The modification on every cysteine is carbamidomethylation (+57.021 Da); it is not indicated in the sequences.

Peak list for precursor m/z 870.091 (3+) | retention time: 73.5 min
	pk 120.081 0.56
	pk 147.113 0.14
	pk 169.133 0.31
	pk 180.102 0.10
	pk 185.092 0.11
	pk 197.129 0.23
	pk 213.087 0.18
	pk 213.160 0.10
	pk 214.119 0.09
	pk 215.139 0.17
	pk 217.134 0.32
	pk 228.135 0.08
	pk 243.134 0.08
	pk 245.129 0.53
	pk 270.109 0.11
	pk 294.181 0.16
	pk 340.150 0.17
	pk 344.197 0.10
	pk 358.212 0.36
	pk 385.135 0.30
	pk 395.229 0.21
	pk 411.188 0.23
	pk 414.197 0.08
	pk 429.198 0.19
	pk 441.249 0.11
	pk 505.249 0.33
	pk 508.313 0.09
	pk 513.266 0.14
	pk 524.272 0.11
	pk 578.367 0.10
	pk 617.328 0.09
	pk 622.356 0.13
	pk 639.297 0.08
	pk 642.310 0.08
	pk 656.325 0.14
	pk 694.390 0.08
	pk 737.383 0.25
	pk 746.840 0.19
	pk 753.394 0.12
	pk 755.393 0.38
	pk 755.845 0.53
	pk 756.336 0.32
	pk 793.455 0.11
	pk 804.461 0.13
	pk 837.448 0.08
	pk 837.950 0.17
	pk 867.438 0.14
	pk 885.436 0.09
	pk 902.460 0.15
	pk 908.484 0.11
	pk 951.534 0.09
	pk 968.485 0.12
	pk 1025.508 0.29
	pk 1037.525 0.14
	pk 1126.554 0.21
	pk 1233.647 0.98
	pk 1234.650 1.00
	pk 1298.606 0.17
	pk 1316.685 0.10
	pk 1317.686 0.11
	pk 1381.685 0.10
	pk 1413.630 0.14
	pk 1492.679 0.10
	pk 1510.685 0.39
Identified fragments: y1 +K at 147.113 | y2 +F at 294.181 | y3 +T at 395.229 | y4 +L at 508.313 | y5 +N at 622.356 | y6 +M at 753.394 | y7 +N at 867.438 | y8 +T at 968.485 | y9 +G at 1025.508 | y10 +T at 1126.554 | y12 +GD at 1298.606 | y13 +D at 1413.630 | y14 +P at 1510.685 | y14(2+) at 755.845 | b2 +EI at 243.134 | b4 +DA at 429.198 | b6 +LN at 656.325 | b7 +V at 755.393 | b8 +F at 902.460 | y14-18 at 1492.679 | y14-18(2+) at 746.840 | b3-18 at 340.150 | b4-18 at 411.188 | b5-18 at 524.272 | b6-17 at 639.297 | b7-18 at 737.383 | b8-17 at 885.436 | a2 at 215.139 | internal PV-28 at 169.133 | internal PD-28 at 185.092 | internal PV at 197.129 | internal PD at 213.087 | internal NV at 214.119 | internal FP-28 at 217.134 | internal LN at 228.135 | internal FP at 245.129 | internal PDG at 270.109 | internal VFP at 344.197 | internal PDGD at 385.135 | internal DALN at 414.197 | internal FPVP at 441.249 | F immonium at 120.081
Match: EIDALNVFPVPDGDTGTNMNLTFK
Conf.: 99%
Modifications: none
Share of listed intensity explained: 63%
Cleavages seen: 18 of 23
Protein: DAK2 domain-containing protein (GQ588_05500, A0A857DFT1)
Protein's organism: Dehalobacter restrictus
Neutral mass: 2607.251 Da
Order not fixed by the main ion series: E1-I2, D3-A4, L5-N6, P9-V10, G13-D14

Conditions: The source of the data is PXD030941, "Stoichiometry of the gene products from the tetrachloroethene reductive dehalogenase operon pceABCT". The sample was prepared from Dehalobacter restrictus. Proteins were proteolysed with trypsin. MS/MS on Orbitrap Exploris 480, fragmentation by HCD.